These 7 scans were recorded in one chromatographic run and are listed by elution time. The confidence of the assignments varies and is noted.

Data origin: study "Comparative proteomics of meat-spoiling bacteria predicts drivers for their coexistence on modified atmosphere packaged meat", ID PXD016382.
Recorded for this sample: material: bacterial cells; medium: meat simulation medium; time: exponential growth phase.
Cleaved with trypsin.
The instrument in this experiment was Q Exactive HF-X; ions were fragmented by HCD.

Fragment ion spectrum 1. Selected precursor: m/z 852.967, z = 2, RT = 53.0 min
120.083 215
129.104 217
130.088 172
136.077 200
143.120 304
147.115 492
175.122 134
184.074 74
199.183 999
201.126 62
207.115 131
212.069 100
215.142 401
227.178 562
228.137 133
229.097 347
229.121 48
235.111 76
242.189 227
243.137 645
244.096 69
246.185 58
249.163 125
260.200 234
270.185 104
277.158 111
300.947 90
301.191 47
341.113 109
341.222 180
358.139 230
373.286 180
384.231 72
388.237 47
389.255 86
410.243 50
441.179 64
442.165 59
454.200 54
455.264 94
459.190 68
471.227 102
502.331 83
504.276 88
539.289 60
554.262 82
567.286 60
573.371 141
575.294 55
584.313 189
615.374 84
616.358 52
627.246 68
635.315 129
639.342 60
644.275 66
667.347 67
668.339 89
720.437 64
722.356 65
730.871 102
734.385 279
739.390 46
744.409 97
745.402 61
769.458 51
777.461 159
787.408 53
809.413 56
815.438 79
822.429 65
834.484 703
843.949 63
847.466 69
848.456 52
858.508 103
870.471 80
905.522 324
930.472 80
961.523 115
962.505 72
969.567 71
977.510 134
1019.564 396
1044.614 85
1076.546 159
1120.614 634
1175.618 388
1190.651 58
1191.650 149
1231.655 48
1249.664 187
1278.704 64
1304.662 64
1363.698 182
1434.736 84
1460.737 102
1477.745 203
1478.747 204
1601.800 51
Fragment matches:
| m/z | ion |
|---|---|
| 147.115 | y1 +K |
| 260.200 | y2 +I |
| 373.286 | y3 +L |
| 502.331 | y4 +E |
| 573.371 | y5 +A |
| 720.437 | y6 +F |
| 777.461 | y7 +G |
| 834.484 | y8 +G |
| 905.522 | y9 +A |
| 1019.564 | y10 +N |
| 1120.614 | y11 +T |
| 1249.664 | y12 +E |
| 1363.698 | y13 +N |
| 1477.745 | y14 +N |
| 227.178 | b2 +II |
| 341.222 | b3 +N |
| 455.264 | b4 +N |
| 584.313 | b5 +E |
| 129.104 | y1-H2O |
| 130.088 | y1-NH3 |
| 242.189 | y2-H2O |
| 1231.655 | y12-H2O |
| 730.871 | y14-NH3(2+) |
| 787.408 | y15-NH3(2+) |
| 567.286 | b5-NH3 |
| 667.347 | b6-H2O |
| 668.339 | b6-NH3 |
| 199.183 | a2 |
| 843.949 | p-NH3(2+) |
| 215.142 | int(EL-CO) |
| 228.137 | int(IN) |
| 229.097 | int(NN) |
| 243.137 | int(EL) |
| 244.096 | int(NE) |
| 358.139 | int(NNE) |
| 459.190 | int(NNET) |
| 471.227 | int(INNE) |
| 120.083 | F immonium |
| 1478.747 | y14 isotope |
Hits:
1. IINNETNAGGFAELIK via the M+1 peak | very high
Modifications: none
Molecular formula: C75H122N20O25
Backbone bonds with an ion: 14 of 15
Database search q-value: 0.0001

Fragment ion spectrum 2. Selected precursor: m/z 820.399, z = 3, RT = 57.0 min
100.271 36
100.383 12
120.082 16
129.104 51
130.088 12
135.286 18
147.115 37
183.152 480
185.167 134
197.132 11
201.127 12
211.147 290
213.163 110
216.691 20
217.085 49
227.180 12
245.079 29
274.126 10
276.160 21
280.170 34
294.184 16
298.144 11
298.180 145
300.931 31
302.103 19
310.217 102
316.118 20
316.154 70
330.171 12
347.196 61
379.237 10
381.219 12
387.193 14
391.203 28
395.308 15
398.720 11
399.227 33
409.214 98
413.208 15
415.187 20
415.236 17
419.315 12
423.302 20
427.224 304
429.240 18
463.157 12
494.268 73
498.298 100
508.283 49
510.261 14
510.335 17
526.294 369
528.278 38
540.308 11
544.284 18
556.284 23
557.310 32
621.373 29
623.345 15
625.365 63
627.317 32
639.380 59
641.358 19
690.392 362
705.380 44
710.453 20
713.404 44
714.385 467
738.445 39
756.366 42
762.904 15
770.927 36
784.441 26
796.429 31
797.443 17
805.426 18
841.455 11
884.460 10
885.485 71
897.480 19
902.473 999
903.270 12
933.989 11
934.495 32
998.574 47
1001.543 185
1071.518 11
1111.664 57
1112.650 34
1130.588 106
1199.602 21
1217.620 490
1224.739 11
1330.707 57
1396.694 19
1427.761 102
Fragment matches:
| m/z | ion |
|---|---|
| 147.115 | y1 +K |
| 294.184 | y2 +F |
| 796.429 | y6 |
| 398.720 | y6(2+) |
| 897.480 | y7 +T |
| 1396.694 | y12 |
| 762.904 | y13(2+) +K |
| 933.989 | y16(2+) +WGV |
| 245.079 | b2 +DE |
| 316.118 | b3 +A |
| 463.157 | b4 +M[Oxidation] |
| 129.104 | y1-H2O |
| 130.088 | y1-NH3 |
| 217.085 | a2 |
| 120.082 | F immonium |
| 934.495 | y16(2+) isotope |
Hits:
1. DEAM[Oxidation]EWGVKPGDMVTPYIEFK via the M+1 peak | moderate

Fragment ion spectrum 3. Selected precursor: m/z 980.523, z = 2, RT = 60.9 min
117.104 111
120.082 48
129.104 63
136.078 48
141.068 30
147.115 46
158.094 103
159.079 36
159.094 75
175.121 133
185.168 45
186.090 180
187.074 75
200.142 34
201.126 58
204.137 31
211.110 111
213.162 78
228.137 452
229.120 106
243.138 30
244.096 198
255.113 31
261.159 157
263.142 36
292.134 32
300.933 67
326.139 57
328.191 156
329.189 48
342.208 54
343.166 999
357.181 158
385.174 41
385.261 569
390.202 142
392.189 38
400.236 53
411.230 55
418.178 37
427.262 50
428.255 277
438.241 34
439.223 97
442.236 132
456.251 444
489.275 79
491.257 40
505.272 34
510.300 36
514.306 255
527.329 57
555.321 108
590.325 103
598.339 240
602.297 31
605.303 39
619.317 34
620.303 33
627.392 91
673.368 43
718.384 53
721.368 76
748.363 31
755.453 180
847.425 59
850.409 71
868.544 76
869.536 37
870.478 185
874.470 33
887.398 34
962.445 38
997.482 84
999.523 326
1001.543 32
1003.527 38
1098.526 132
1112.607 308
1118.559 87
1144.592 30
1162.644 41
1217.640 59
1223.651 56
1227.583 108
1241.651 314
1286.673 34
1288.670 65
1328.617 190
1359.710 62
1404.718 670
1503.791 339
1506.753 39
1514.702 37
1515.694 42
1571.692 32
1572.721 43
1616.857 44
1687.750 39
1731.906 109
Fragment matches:
| m/z | ion |
|---|---|
| 175.121 | y1 +R |
| 385.261 | y3 +PL |
| 514.306 | y4 +E |
| 627.392 | y5 +I |
| 755.453 | y6 +Q |
| 870.478 | y7 +D |
| 999.523 | y8 +E |
| 1112.607 | y9 +L |
| 1241.651 | y10 +E |
| 1404.718 | y11 +Y |
| 1503.791 | y12 +V |
| 1731.906 | y14 +DI |
| 228.137 | b2 +VQ |
| 343.166 | b3 +D |
| 456.251 | b4 +I |
| 555.321 | b5 +V |
| 718.384 | b6 +Y |
| 847.425 | b7 +E |
| 158.094 | y1-NH3 |
| 491.257 | y8-H2O(2+) |
| 1223.651 | y10-H2O |
| 211.110 | b2-NH3 |
| 326.139 | b3-NH3 |
| 438.241 | b4-H2O |
| 439.223 | b4-NH3 |
| 200.142 | a2 |
| 428.255 | a4 |
| 527.329 | a5 |
| 185.168 | int(IV-CO) |
| 201.126 | int(DI-CO) |
| 213.162 | int(IV) |
| 229.120 | int(DI) |
| 243.138 | int(EL) |
| 244.096 | int(QD) |
| 263.142 | int(VY) |
| 328.191 | int(DIV) |
| 357.181 | int(QDI) |
| 392.189 | int(VYE) |
| 505.272 | int(IVYE) |
| 136.078 | Y immonium |
Hits:
1. VQDIVYELEDQIEPLR via the M+1 peak | very high
Modifications: none
Molecular formula: C87H139N21O30
Backbone bonds with an ion: 13 of 15
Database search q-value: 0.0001

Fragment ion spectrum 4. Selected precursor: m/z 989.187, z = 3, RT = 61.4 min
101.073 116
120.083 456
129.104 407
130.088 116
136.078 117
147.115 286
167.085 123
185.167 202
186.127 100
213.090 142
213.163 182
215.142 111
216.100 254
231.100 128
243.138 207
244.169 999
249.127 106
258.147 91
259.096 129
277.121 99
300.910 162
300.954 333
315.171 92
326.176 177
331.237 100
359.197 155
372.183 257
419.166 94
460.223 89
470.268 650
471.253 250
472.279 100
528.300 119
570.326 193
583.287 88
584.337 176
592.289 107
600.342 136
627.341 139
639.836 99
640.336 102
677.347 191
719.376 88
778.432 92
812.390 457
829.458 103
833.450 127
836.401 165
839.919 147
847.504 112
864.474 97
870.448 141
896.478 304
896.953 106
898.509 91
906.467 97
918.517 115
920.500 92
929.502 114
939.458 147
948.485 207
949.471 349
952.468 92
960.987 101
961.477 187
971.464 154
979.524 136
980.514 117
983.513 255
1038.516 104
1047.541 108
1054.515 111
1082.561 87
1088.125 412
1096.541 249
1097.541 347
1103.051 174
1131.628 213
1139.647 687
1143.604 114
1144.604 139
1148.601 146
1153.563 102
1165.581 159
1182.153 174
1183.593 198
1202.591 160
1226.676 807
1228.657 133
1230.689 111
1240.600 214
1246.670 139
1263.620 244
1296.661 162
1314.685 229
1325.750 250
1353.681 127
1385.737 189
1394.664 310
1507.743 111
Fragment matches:
| m/z | ion |
|---|---|
| 147.115 | y1 +K |
| 244.169 | y2 +P |
| 359.197 | y3 +D |
| 472.279 | y4 +L |
| 600.342 | y5 +Q |
| 929.502 | y8 +SEI |
| 1139.647 | y10 +PL |
| 570.326 | y10(2+) |
| 1226.676 | y11 +S |
| 1325.750 | y12 +V |
| 836.401 | b7 |
| 949.471 | b8 +L |
| 1096.541 | b9 +F |
| 592.289 | b10(2+) +S |
| 1296.661 | b11 +I |
| 1353.681 | b12 +G |
| 677.347 | b12(2+) |
| 870.448 | b16(2+) |
| 1183.593 | b22(2+) |
| 129.104 | y1-H2O |
| 130.088 | y1-NH3 |
| 719.376 | y13-NH3(2+) |
| 1165.581 | b10-H2O |
| 583.287 | b10-H2O(2+) |
| 639.836 | b11-H2O(2+) |
| 812.390 | b15-NH3(2+) |
| 983.513 | p-NH3(3+) |
| 216.100 | int(GAS) |
| 258.147 | int(SIG) |
| 326.176 | int(LDP) |
| 470.268 | int(IQLD) |
| 101.073 | Q immonium |
| 120.083 | F immonium |
| 640.336 | b11-H2O(2+) isotope |
Hits:
1. KQTESDFLFSIGASQ[Deamidated]VSPLSEIQLDPK | moderate
2. KQTESDFLFSIGASQVSPLSEIQLDPK via the M+1 peak | very low

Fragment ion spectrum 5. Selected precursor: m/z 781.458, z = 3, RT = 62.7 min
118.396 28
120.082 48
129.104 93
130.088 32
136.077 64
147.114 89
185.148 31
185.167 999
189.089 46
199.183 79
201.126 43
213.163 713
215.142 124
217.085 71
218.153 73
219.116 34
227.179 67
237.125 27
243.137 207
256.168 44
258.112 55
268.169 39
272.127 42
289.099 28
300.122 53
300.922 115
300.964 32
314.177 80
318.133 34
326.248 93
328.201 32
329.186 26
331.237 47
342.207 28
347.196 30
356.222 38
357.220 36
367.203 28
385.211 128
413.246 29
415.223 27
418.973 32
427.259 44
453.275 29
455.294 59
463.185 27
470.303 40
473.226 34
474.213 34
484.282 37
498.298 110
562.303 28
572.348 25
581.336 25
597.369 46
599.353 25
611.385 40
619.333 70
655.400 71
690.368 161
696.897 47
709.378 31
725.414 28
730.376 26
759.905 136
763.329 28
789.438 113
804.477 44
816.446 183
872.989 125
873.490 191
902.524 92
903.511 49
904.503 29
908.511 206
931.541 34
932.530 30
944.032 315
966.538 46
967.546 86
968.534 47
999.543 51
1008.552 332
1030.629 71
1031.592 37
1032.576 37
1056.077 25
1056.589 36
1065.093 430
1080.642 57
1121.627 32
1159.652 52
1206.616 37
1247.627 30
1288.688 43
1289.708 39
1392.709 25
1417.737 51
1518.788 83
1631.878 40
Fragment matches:
| m/z | ion |
|---|---|
| 147.114 | y1 +K |
| 218.153 | y2 +A |
| 331.237 | y3 +L |
| 619.333 | y5 +C[Carbamidomethyl]Q |
| 690.368 | y6 +A |
| 789.438 | y7 +V |
| 902.524 | y8 +I |
| 1030.629 | y9 +K |
| 1159.652 | y10 +E |
| 1288.688 | y11 +E |
| 1417.737 | y12 +E |
| 709.378 | y12(2+) |
| 1518.788 | y13 +T |
| 759.905 | y13(2+) |
| 1631.878 | y14 +L |
| 816.446 | y14(2+) |
| 872.989 | y15(2+) +L |
| 908.511 | y16(2+) +A |
| 944.032 | y17(2+) +A |
| 1008.552 | y18(2+) +E |
| 1065.093 | y19(2+) +I |
| 1121.627 | y20(2+) +I |
| 213.163 | b2 +VI |
| 326.248 | b3 +I |
| 455.294 | b4 +E |
| 597.369 | b6 +AA |
| 129.104 | y1-H2O |
| 130.088 | y1-NH3 |
| 201.126 | y2-NH3 |
| 999.543 | y18-H2O(2+) |
| 1056.077 | y19-H2O(2+) |
| 1056.589 | y19-NH3(2+) |
| 185.167 | a2 |
| 199.183 | int(II-CO) |
| 215.142 | int(LT) |
| 227.179 | int(II) |
| 243.137 | int(IE) |
| 256.168 | int(AAL) |
| 272.127 | int(EAA) |
| 289.099 | int(C[Carbamidomethyl]Q) |
| 314.177 | int(IEA) |
| 356.222 | int(IIE) |
| 385.211 | int(IEAA) |
| 427.259 | int(IIEA) |
| 470.303 | int(EKIV) |
| 473.226 | int(LTEE) |
| 873.490 | y15(2+) isotope |
Hits:
1. VIIEAALLTEEEKIVAC[Carbamidomethyl]QLAK via the M+1 peak | high
Modifications: carbamidomethylation on C17
Molecular formula: C104H181N25O33S
Backbone bonds with an ion: 19 of 20
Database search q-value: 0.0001

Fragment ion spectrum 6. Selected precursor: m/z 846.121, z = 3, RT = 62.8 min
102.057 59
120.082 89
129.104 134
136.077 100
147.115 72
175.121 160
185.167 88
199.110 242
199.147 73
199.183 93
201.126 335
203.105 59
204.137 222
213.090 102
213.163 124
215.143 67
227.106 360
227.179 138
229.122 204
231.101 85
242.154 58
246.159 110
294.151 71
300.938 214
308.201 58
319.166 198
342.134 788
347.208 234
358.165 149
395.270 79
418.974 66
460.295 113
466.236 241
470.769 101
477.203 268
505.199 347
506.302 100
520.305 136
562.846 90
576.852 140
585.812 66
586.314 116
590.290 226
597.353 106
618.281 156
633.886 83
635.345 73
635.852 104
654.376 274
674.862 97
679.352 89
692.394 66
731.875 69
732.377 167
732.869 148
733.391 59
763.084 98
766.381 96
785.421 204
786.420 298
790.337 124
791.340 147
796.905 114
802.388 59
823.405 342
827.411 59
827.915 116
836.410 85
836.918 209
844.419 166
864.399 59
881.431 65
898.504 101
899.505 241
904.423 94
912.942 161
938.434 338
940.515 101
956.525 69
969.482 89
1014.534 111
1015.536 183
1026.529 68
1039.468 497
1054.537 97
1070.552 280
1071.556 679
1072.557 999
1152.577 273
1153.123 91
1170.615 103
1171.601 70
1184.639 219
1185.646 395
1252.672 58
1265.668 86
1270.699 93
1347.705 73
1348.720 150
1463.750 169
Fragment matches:
| m/z | ion |
|---|---|
| 147.115 | y1 +K |
| 204.137 | y2 +G |
| 319.166 | y3 +D |
| 466.236 | y4 +F |
| 679.352 | y6 +NV |
| 766.381 | y7 +S |
| 823.405 | y8 +G |
| 938.434 | y9 +D |
| 1039.468 | y10 +T |
| 1152.577 | y11 +L |
| 1265.668 | y12 +L |
| 231.101 | b2 +ET |
| 1071.556 | b9 |
| 1170.615 | b10 +V |
| 585.812 | b10(2+) |
| 635.345 | b11(2+) +V |
| 129.104 | y1-H2O |
| 1347.705 | y13-NH3 |
| 213.090 | b2-H2O |
| 1054.537 | b9-NH3 |
| 1252.672 | b11-NH3 |
| 1026.529 | b19-NH3(2+) |
| 102.057 | a1 |
| 203.105 | a2 |
| 308.201 | int(PPI) |
| 358.165 | int(EEV) |
| 120.082 | F immonium |
| 586.314 | b10(2+) isotope |
| 635.852 | b11(2+) isotope |
| 1072.557 | b9 isotope |
| 1348.720 | y13-NH3 isotope |
Hits:
1. ETPPIFKEEVVLLTDGSNVFDGK via the M+2 peak | very high
Modifications: none
Molecular formula: C115H180N26O38
Backbone bonds with an ion: 14 of 22
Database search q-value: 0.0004

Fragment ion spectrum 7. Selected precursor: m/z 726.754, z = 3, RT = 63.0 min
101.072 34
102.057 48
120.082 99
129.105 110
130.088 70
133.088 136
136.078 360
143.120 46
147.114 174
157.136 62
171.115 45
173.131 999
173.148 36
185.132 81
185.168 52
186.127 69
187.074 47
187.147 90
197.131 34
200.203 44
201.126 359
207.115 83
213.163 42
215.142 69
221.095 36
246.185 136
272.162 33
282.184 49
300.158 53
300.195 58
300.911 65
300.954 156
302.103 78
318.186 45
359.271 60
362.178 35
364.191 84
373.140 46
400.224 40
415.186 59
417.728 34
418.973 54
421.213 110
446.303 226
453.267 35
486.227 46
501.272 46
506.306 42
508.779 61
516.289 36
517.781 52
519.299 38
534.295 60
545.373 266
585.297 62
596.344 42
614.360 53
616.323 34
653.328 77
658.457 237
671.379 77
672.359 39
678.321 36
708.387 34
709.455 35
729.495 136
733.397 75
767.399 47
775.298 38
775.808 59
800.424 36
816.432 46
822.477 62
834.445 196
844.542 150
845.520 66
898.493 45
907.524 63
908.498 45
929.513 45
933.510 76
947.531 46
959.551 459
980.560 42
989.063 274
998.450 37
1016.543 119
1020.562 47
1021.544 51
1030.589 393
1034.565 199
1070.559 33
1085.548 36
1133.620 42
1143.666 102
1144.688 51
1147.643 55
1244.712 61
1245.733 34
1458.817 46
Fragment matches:
| m/z | ion |
|---|---|
| 147.114 | y1 +K |
| 246.185 | y2 +V |
| 359.271 | y3 +L |
| 446.303 | y4 +S |
| 545.373 | y5 +V |
| 658.457 | y6 +I |
| 729.495 | y7 +A |
| 959.551 | y9 +DD |
| 1030.589 | y10 +A |
| 1143.666 | y11 +L |
| 1244.712 | y12 +T |
| 1458.817 | y14 +DV |
| 822.477 | y16(2+) +GK |
| 907.524 | y18(2+) +GI |
| 989.063 | y19(2+) +Y |
| 201.126 | b2 +SI |
| 364.191 | b3 +Y |
| 421.213 | b4 +G |
| 534.295 | b5 +I |
| 834.445 | b8 +GKD |
| 417.728 | b8(2+) |
| 933.510 | b9 +V |
| 1034.565 | b10 +T |
| 517.781 | b10(2+) |
| 1147.643 | b11 +L |
| 129.105 | y1-H2O |
| 130.088 | y1-NH3 |
| 215.142 | y4-NH3(2+) |
| 614.360 | y12-NH3(2+) |
| 980.560 | y19-NH3(2+) |
| 516.289 | b5-H2O |
| 816.432 | b8-H2O |
| 1016.543 | b10-H2O |
| 508.779 | b10-H2O(2+) |
| 173.131 | a2 |
| 506.306 | a5 |
| 143.120 | int(GI-CO) |
| 157.136 | int(LA-CO) |
| 171.115 | int(GI) |
| 185.132 | int(LA) |
| 185.168 | int(IV-CO) |
| 186.127 | int(GK) |
| 187.074 | int(AD) |
| 213.163 | int(IV) |
| 221.095 | int(YG) |
| 282.184 | int(IVS-H2O) |
| 300.158 | int(LAD) |
| 300.195 | int(IVS) |
| 302.103 | int(ADD) |
| 373.140 | int(ADDA) |
| 400.224 | int(GKDV) |
| 415.186 | int(LADD) |
| 136.078 | Y immonium |
Hits:
1. SIYGIGKDVTLADDAIVSLVK via the M+1 peak | very high
Modifications: none
Molecular formula: C98H165N23O32
Backbone bonds with an ion: 17 of 20
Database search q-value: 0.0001